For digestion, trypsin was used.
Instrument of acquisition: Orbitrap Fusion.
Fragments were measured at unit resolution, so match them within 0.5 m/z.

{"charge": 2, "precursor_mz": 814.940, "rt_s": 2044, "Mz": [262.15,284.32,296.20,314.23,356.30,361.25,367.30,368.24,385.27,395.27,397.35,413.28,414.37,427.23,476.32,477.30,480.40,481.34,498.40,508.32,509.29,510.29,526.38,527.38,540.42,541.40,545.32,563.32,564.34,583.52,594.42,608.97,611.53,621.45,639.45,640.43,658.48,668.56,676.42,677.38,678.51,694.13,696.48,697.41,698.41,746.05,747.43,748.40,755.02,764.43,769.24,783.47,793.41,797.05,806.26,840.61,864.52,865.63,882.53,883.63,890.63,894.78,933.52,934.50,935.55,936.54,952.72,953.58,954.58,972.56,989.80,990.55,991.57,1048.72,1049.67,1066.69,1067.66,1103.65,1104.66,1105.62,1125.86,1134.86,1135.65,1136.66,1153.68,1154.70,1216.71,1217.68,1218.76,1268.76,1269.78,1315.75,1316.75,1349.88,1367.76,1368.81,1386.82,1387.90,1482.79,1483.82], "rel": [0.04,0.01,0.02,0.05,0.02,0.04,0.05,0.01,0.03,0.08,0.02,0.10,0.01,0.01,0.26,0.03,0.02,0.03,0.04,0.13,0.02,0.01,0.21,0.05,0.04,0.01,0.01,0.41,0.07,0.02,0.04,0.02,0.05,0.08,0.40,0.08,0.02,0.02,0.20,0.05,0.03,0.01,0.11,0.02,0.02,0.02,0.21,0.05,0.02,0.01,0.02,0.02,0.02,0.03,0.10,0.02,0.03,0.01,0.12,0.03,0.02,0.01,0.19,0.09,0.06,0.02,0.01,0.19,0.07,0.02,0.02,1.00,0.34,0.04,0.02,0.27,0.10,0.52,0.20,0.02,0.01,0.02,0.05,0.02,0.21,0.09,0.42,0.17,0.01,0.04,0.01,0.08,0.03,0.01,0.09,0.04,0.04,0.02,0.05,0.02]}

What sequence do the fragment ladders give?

Precursor (2+) at m/z 814.940: neutral mass 1627.865 Da.

y series read C-terminus first; origin at water plus a proton (19.018):
y2 262.15: +243.13 = a gap that could be D + K/Q, or E + N, or G + W, or R + S
y3 361.25: +99.10 = V
y4 476.32: +115.07 = D
y5 563.32: +87.00 = S
y6 676.42: +113.10 = L/I
y7 747.43: +71.01 = A
y(n) 933.52: +186.09 = a gap that could be W, or A + D, or E + G, or S + V
y(n) 990.55: +57.03 = G
y(n) 1103.65: +113.10 = L/I
y(n) 1216.71: +113.06 = L/I
y(n) 1315.75: +99.04 = V
y(n) 1386.82: +71.07 = A
Interval from the last y ion to the full peptide (MH+): 242.05 = a gap that could be E + L/I, or K/Q + N

From the N-terminus, the b series, with one proton (1.007) as its origin:
b(n) 314.23: +313.22 = residues not identified by this step
b(n) 413.28: +99.05 = V
b(n) 526.38: +113.10 = L/I
b(n) 639.45: +113.07 = L/I
b(n) 696.48: +57.03 = G
b(n) 882.53: +186.05 = a gap that could be W, or A + D, or E + G, or S + V
b(n) 953.58: +71.05 = A
b(n) 1066.69: +113.11 = L/I
b(n) 1153.68: +86.99 = S
b(n) 1268.76: +115.08 = D
b(n) 1367.76: +99.00 = V
b(n) 1482.79: +115.03 = D
Remainder from the last b ion to MH+ minus water: 128.07 = K/Q

So far the sequence reads [gap 242.05]AVLLG[gap 186.05]ALSDVD(K/Q), with masses in place of the unread parts. L stands for leucine or isoleucine, which have the same mass.

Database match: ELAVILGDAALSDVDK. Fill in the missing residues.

242.05 Da is EL, whose residues add up to 242.127.
186.05 Da is DA, whose residues add up to 186.064.
The peptide's calculated mass is 1627.867 Da.

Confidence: near certain
Annotated peaks:
m/z 262.15: y2
m/z 296.20: b3-H2O
m/z 314.23: b3
m/z 361.25: y3
m/z 385.27: a4
m/z 395.27: b4-H2O
m/z 413.28: b4
m/z 414.37: b4 13C
m/z 476.32: y4
m/z 477.30: y4 13C
m/z 498.40: a5
m/z 508.32: b5-H2O
m/z 509.29: b5-H2O 13C
m/z 526.38: b5
m/z 527.38: b5 13C
m/z 563.32: y5
m/z 564.34: y5 13C
m/z 611.53: a6
m/z 621.45: b6-H2O
m/z 639.45: b6
m/z 640.43: b6 13C
m/z 676.42: y6
m/z 677.38: y6 13C
m/z 696.48: b7
m/z 697.41: b7 13C
m/z 747.43: y7
m/z 748.40: y7 13C
m/z 783.47: a8
m/z 793.41: b8-H2O
m/z 806.26: parent-H2O 2+
m/z 864.52: b9-H2O
m/z 865.63: b9-H2O 13C
m/z 882.53: b9
m/z 883.63: b9 13C
m/z 933.52: y9
m/z 934.50: y9 13C
m/z 953.58: b10
m/z 954.58: b10 13C
m/z 990.55: y10
m/z 991.57: y10 13C
m/z 1048.72: b11-H2O
m/z 1049.67: b11-H2O 13C
m/z 1066.69: b11
m/z 1067.66: b11 13C
m/z 1103.65: y11
m/z 1104.66: y11 13C
m/z 1135.65: b12-H2O
m/z 1136.66: b12-H2O 13C
m/z 1153.68: b12
m/z 1154.70: b12 13C
m/z 1216.71: y12
m/z 1217.68: y12 13C
m/z 1268.76: b13
m/z 1269.78: b13 13C
m/z 1315.75: y13
m/z 1316.75: y13 13C
m/z 1367.76: b14
m/z 1386.82: y14
m/z 1387.90: y14 13C
m/z 1482.79: b15
m/z 1483.82: b15 13C